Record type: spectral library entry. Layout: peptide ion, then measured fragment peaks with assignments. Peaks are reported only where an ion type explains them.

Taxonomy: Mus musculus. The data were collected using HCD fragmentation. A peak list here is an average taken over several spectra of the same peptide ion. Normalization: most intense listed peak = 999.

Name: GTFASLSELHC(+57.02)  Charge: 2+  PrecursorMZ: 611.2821
86.0968 202 = L/I immonium / 110.0714 252 = H immonium / 120.0807 999 = F immonium /
131.0809 26 = a2 / 141.0661 28 = b2-18 / 159.0758 54 = b2 /
173.1288 40 = SL-28 internal / 179.0488 37 = y1 / 191.1185 50 = FA-28 internal /
201.1218 30 = SL internal / 219.1126 44 = FA internal / 251.1491 51 = LH internal /
288.1343 184 = b3-18 / 306.1446 50 = b3 / 316.1060 358 = y2 /
429.1901 96 = y3 / 467.2227 35 = SELH internal / 645.2626 141 = y5 /
845.3754 110 = y7 / 916.4120 45 = y8
How sure: almost certain, 99%

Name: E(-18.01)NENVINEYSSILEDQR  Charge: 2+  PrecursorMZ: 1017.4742
175.1205 49 = y1 / 226.0834 105 = b2 / 244.0943 112 = NE internal /
286.1517 41 = y2-17 / 303.1790 423 = y2 / 338.0992 26 = b3-17 /
355.1266 101 = b3 / 418.2072 134 = y3 / 441.1747 72 = a4 /
451.1603 61 = b4-18 / 452.1425 118 = b4-17 / 469.1702 372 = b4 /
540.2435 244 = a5 / 547.2513 139 = y4 / 550.2296 25 = b5-18 /
568.2394 999 = b5 / 660.3350 249 = y5 / 664.3018 24 = b6-17 /
681.3255 87 = b6 / 773.4216 71 = y6 / 860.4610 127 = y7 /
924.4061 155 = b8 / 947.4882 256 = y8 / 1092.5393 42 = y9-18 /
1110.5491 255 = y9 / 1239.5959 129 = y10 / 1335.6379 24 = y11-18 /
1353.6340 448 = y11 / 1449.6943 54 = y12-17 / 1466.7194 350 = y12 /
1565.8024 39 = y13
How sure: almost certain, 99%

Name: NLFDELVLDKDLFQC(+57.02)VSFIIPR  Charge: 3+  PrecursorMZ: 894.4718
200.1392 999 = a2 / 213.1591 38 = LV internal / 215.1391 37 = EL-28 internal /
228.1343 398 = b2 / 235.1073 56 = SF internal / 243.1343 40 = EL internal /
244.1286 42 = DK internal / 245.0765 192 = DE internal / 255.1444 200 = y2-17 /
263.1019 120 = FD internal / 272.1709 764 = y2 / 276.1340 52 = FQ internal /
357.2151 34 = LDK internal / 358.1587 222 = DEL internal / 375.2018 312 = b3 /
376.1881 55 = LFD internal / 385.2552 403 = y3 / 392.1452 244 = FDE internal /
457.2295 53 = DELV internal / 472.2403 160 = LDKD internal / 498.3394 236 = y4 /
505.2280 145 = LFDE internal / 551.3006 37 = y9-18^2 / 619.2757 145 = b5 /
645.4078 353 = y5 / 715.3206 52 = b6-17 / 732.4429 946 = y6 /
811.9337 46 = y13^2 / 814.3988 38 = b7-17 / 831.5115 400 = y7 /
860.4437 49 = y14-18^2 / 926.5005 45 = b8-18 / 991.5375 608 = y8 /
1032.0698 43 = y17^2 / 1102.5782 158 = y9-17 / 1119.5930 493 = y9 /
1266.6686 453 = y10 / 1302.6400 126 = b11 / 1379.7556 176 = y11 /
1494.7778 301 = y12 / 1562.8036 63 = b13 / 1622.8810 53 = y13 /
1623.8735 61 = y13 13C / 1737.9081 109 = y14 / 1850.9882 119 = y15 /
1851.9778 177 = y15 13C
How sure: almost certain, 99%

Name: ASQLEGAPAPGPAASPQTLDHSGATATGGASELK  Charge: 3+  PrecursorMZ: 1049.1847
287.1362 253 = b3 / 313.1517 62 = SPQ internal / 323.1721 80 = PAPG internal /
371.1966 46 = QLE internal / 394.2112 93 = PGPAA internal / 400.2210 87 = b4 /
476.2751 56 = y4 / 481.2437 103 = PGPAAS internal / 511.2526 73 = b5-18 /
529.2635 90 = b5 / 555.2818 50 = PQTLD internal / 568.2734 50 = b6-18 /
629.3300 50 = a7 / 639.3128 235 = b7-18 / 640.3076 120 = b7-18 13C /
657.3231 217 = b7 / 661.3549 88 = y7 / 762.4045 77 = y8 /
807.4020 66 = b9-18 / 825.4166 96 = b9 / 833.4410 50 = y9 /
920.9581 79 = y19^2 / 934.4872 57 = y10 / 964.4781 69 = y20^2 /
1035.5208 85 = y22^2 / 1062.5518 81 = y12 / 1084.0415 118 = y23^2 /
1112.5591 58 = y24^2 / 1149.5809 96 = y13 / 1152.0718 98 = y25-18^2 /
1152.5747 152 = y25-17^2 / 1161.0780 999 = y25^2 / 1196.5946 79 = y26^2 /
1236.1282 87 = y27-18^2 / 1245.1304 857 = y27^2 / 1280.6541 43 = y28^2 /
1286.6415 162 = y14 / 1309.1604 125 = y29^2 / 1373.6683 42 = y30^2 /
1401.6752 79 = y15 / 1840.9147 192 = y19 / 1927.9540 90 = y20
How sure: almost certain, 99%

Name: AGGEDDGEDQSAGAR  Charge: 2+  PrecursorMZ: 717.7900
101.0713 80 = a2 / 102.0548 472 = E immonium / 115.0501 283 = GG internal /
129.0658 153 = b2 / 141.0651 139 = SA-18 internal / 159.0765 114 = SA internal /
175.1183 271 = y1 / 186.0868 430 = b3 / 187.0713 557 = GE internal /
244.0916 277 = DQ internal / 245.0751 689 = ED internal / 287.1342 157 = a4 /
302.0974 105 = GED internal / 303.1755 388 = y3 / 315.1302 147 = b4 /
374.2139 139 = y4 / 412.1429 104 = b5-18 / 461.2459 606 = y5 /
572.2772 266 = y6-17 / 589.3019 637 = y6 / 704.3281 624 = y7 /
833.3593 121 = y8 / 890.3965 999 = y9 / 1005.4076 373 = y10 /
1102.4327 88 = y11-18 / 1120.4503 809 = y11
How sure: almost certain, 99%

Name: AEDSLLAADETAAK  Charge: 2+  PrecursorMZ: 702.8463
147.1129 20 = y1 / 159.0766 12 = AD-28 internal / 173.0922 101 = a2 /
185.1285 15 = LA internal / 187.0714 33 = AD internal / 201.0871 87 = b2 /
201.1232 15 = y2-17 / 203.0663 23 = DS internal / 217.0821 430 = ED-28 internal /
218.1501 29 = y2 / 227.0664 244 = ED-18 internal / 245.0770 93 = ED internal /
258.1086 50 = AAD internal / 288.1192 154 = a3 / 289.1872 31 = y3 /
298.1034 91 = b3-18 / 298.1400 31 = DSL-18 internal / 314.0984 19 = EDS-18 internal /
316.1141 999 = b3 / 316.1503 174 = DSL internal / 328.1140 13 = DET-18 internal /
332.1090 15 = EDS internal / 346.1244 15 = DET internal / 385.1358 49 = b4-18 /
387.1511 342 = AADE internal / 390.2351 41 = y4 / 403.1464 35 = b4 /
417.1614 15 = ADET internal / 498.2195 12 = b5-18 / 519.2775 24 = y5 /
634.3052 25 = y6 / 705.3410 48 = y7 / 776.3788 103 = y8 /
889.4631 86 = y9 / 1002.5460 13 = y10 / 1204.6038 15 = y12
How sure: almost certain, 99%